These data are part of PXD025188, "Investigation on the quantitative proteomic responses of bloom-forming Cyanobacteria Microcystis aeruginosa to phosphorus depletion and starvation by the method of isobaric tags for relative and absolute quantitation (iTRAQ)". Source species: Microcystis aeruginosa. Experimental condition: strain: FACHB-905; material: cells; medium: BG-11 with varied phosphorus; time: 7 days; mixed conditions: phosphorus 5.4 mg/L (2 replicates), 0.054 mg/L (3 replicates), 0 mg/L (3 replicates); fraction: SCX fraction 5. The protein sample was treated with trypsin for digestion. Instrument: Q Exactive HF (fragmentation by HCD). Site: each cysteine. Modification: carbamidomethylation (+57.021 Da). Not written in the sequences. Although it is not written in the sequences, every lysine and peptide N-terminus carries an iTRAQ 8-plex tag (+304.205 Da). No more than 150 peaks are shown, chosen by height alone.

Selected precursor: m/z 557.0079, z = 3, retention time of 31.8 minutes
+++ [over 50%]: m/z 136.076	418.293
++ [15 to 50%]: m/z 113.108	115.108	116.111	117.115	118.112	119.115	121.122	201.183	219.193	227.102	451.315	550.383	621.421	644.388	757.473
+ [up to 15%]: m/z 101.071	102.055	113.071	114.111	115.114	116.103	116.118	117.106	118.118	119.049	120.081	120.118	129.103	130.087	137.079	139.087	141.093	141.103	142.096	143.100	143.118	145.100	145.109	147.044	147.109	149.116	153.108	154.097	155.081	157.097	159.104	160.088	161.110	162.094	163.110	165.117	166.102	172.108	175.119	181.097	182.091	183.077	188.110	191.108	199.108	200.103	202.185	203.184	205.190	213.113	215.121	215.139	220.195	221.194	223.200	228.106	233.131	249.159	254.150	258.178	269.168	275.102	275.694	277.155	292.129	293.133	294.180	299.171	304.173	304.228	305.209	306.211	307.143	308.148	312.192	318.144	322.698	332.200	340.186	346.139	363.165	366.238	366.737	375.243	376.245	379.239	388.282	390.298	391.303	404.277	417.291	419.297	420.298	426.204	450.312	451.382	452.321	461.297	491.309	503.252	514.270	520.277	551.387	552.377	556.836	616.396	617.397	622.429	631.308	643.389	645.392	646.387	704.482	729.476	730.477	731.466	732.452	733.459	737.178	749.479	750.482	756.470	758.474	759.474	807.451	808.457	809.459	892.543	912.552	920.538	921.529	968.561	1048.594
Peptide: LPEIYQAVK (99%)
Formula: C64[13C]14H129N17[15N]2O20
Monoisotopic mass: 1668.0072 Da
Error: -3.2 ppm
Share of listed intensity explained: 72%
Bond coverage: 7 of 8
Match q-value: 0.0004
Protein match: UDP-3-O-acylglucosamine N-acyltransferase (lpxD, B0JUA2)
Residues: 331-339
Observed mass: 1668.002 Da
Identified fragments:
* 101.071 = imm. Q
* 102.055 = imm. E
* 113.108 = reporter ion
* 114.111 = reporter ion
* 115.108 = reporter ion
* 115.114 = reporter ion
* 116.103 = reporter ion
* 116.111 = reporter ion
* 116.118 = reporter ion
* 117.106 = reporter ion
* 117.115 = reporter ion
* 118.112 = reporter ion
* 118.118 = reporter ion
* 119.115 = reporter ion
* 120.118 = reporter ion
* 121.122 = reporter ion
* 136.076 = imm. Y
* 137.079 = imm. Y 13C
* 172.108 = int(QA-CO)
* 199.108 = int(PE-CO)
* 200.103 = int(QA)
* 227.102 = int(PE)
* 228.106 = int(PE) 13C
* 249.159 = int(IY-CO)
* 275.694 = y2^2+
* 277.155 = int(IY)
* 292.129 = int(YQ)
* 293.133 = int(YQ) 13C
* 299.171 = int(QAV)
* 305.209 = cleaved tag
* 306.211 = cleaved tag 13C
* 340.186 = int(PEI)
* 363.165 = int(YQA)
* 375.243 = y4^2+
* 390.298 = a1
* 391.303 = a1 13C
* 418.293 = b1
* 419.297 = b1 13C
* 420.298 = b1 13C2
* 451.315 = y1
* 452.321 = y1 13C
* 550.383 = y2
* 551.387 = y2 13C
* 616.396 = a3
* 617.397 = a3 13C
* 621.421 = y3
* 622.429 = y3 13C
* 631.308 = int(PEIYQ)
* 644.388 = b3
* 645.392 = b3 13C
* 729.476 = a4
* 730.477 = a4 13C
* 731.466 = y4-H2O
* 732.452 = y4-NH3
* 733.459 = y4-NH3 13C
* 749.479 = y4
* 750.482 = y4 13C
* 757.473 = b4
* 758.474 = b4 13C
* 759.474 = b4 13C2
* 892.543 = a5
* 920.538 = b5
* 1048.594 = b6